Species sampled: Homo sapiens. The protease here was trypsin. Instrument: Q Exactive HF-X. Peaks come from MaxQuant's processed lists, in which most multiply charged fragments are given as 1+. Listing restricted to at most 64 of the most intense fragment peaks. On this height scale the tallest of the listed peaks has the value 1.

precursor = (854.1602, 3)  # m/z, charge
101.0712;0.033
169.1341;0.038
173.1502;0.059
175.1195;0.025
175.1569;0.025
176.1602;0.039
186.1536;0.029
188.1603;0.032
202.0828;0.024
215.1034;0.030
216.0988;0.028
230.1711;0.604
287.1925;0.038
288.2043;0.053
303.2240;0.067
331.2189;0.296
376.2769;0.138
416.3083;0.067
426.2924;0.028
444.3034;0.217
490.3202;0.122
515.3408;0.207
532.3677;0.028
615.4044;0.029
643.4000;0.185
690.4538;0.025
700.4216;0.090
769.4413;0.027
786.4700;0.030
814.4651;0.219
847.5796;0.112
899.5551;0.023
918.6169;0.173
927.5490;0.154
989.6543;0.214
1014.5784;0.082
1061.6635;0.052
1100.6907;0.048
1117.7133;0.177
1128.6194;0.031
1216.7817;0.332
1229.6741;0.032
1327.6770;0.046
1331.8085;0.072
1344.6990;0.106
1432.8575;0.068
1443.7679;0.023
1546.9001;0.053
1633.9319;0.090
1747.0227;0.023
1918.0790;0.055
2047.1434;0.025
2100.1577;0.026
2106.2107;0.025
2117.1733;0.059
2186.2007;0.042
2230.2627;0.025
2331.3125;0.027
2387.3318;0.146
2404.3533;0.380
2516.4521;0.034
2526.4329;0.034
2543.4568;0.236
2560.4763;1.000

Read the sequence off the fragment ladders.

Charge 3+ and m/z 854.1602 put the neutral mass of the precursor at 2559.459 Da.

The y ions, taken from the C-terminus, build up from water plus a proton (19.018):
y1 376.2769: +357.2591 = K(+229.16)
y2 490.3202: +114.0433 = N
y3 847.5796: +357.2594 = K(+229.16)
y4 918.6169: +71.0373 = A
y5 989.6543: +71.0374 = A
y6 1117.7133: +128.0590 = Q
y7 1216.7817: +99.0684 = V
y8 1331.8085: +115.0268 = D
y9 1432.8575: +101.0490 = T
y10 1546.9001: +114.0426 = N
y11 1633.9319: +87.0318 = S
y12 1747.0227: +113.0908 = L/I
y14 1918.0790: +171.0563 = a gap that could be G + N
y16 2117.1733: +199.0943 = a gap that could be A + Q
y17 2230.2627: +113.0894 = L/I
How far from the last y ion to MH+? 330.20 = T with the terminal +229.16

b series, N-terminal residue first, counted from a proton (1.007):
b1 331.2189: +330.2116 = T with the terminal +229.16
b2 444.3034: +113.0845 = L/I
b3 515.3408: +71.0374 = A
b4 643.4000: +128.0592 = Q
b5 700.4216: +57.0216 = G
b6 814.4651: +114.0435 = N
b7 927.5490: +113.0839 = L/I
b8 1014.5784: +87.0294 = S
b9 1128.6194: +114.0410 = N
b10 1229.6741: +101.0547 = T
b11 1344.6990: +115.0249 = D
b12 1443.7679: +99.0689 = V

The match is the peptide (tmt)-TIAQGNLSNTDVQAAK(tmt)NK(tmt). Its calculated mass is 2559.459 Da. Caveat: nothing in these steps tells L from I.

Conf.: 99%
Peak identities: [(2560.4763, "parent"), (230.1711, "intact tag"), (1216.7817, "y7"), (331.2189, "b1"), (814.4651, "b6"), (444.3034, "b2"), (989.6543, "y5"), (515.3408, "b3"), (643.4000, "b4"), (1117.7133, "y6"), (918.6169, "y4"), (927.5490, "b7"), (376.2769, "y1"), (490.3202, "y2"), (847.5796, "y3"), (1344.6990, "b11"), (1633.9319, "y11"), (700.4216, "b5"), (1014.5784, "b8"), (1331.8085, "y8"), (1432.8575, "y9"), (416.3083, "a2"), (303.2240, "a1"), (2117.1733, "y16"), (1918.0790, "y14"), (1546.9001, "y10"), (1100.6907, "y6-NH3"), (1327.6770, "b11-NH3"), (101.0712, "imm(Q)"), (1229.6741, "b10"), (1128.6194, "b9"), (786.4700, "a6"), (215.1034, "int. DV"), (615.4044, "a4"), (426.2924, "b2-H2O"), (216.0988, "int. NT"), (2100.1577, "y16-NH3"), (2230.2627, "y17"), (202.0828, "int. SN"), (1443.7679, "b12"), (899.5551, "a7"), (1747.0227, "y12")]